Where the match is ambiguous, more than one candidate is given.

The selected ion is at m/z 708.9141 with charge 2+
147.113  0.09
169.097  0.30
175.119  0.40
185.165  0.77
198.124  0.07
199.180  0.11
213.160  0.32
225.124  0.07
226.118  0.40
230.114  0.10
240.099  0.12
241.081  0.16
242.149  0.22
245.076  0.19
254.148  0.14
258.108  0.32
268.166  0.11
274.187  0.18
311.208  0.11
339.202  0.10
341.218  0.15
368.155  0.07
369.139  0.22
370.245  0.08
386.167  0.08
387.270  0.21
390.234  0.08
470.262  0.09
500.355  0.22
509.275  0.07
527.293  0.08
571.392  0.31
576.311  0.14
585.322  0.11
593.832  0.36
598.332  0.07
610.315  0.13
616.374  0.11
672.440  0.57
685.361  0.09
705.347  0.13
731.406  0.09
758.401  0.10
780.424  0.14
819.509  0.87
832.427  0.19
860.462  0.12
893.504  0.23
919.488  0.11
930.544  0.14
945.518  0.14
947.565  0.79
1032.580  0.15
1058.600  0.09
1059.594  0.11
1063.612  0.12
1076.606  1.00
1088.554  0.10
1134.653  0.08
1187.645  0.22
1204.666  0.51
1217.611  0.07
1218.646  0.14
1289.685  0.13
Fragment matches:
175.119,y1 +R
274.187,y2 +V
387.270,y3 +L
500.355,y4 +L
571.392,y5 +A
672.440,y6 +T
819.509,y7 +F
947.565,y8 +Q
1076.606,y9 +E
1204.666,y10 +Q
213.160,b2 +VL
341.218,b3 +Q
470.262,b4 +E
370.245,y3-NH3
930.544,y8-NH3
1058.600,y9-H2O
1187.645,y10-NH3
593.832,y10-H2O^2
185.165,a2
230.114,int(QE-CO)
240.099,int(QE-H2O)
242.149,int(LQ)
258.108,int(QE)
368.155,int(QEQ-H2O)
386.167,int(QEQ)
Proposed sequence: VLQEQFTALLVR (confidence 0.99)
Modified residues: none
Calculated monoisotopic mass: 1415.8136 Da
Precursor mass error: -0.0 ppm
Share of listed intensity explained: 62%
Bonds covered: 10 of 11
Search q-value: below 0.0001
Protein: Toluene tolerance family protein (ttg2, Q1LFP2)
Protein's organism: Cupriavidus metallidurans

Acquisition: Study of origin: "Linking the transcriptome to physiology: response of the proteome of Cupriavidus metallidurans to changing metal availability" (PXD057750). Species of origin: Cupriavidus metallidurans CH34. Digestion of the proteins employed trypsin. The peptide ions were fragmented by HCD; the mass spectrometer was Orbitrap Exploris 480.